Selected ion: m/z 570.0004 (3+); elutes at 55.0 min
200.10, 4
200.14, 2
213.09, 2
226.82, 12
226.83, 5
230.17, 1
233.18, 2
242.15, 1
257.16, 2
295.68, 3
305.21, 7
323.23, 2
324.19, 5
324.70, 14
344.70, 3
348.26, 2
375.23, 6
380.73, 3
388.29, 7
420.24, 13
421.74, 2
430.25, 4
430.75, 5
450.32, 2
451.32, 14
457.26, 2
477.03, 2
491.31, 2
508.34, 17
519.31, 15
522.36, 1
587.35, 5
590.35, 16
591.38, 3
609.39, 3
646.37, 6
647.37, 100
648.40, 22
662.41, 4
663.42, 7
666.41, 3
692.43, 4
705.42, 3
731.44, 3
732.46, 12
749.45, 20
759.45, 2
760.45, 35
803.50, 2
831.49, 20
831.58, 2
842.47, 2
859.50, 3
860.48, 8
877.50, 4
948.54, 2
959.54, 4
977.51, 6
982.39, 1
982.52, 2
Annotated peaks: -
Putative peptide: no peptide assigned
Measured neutral mass: 1706.979 Da

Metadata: Proteolysis: trypsin. The mass spectrometer used for acquisition was Orbitrap Fusion Lumos.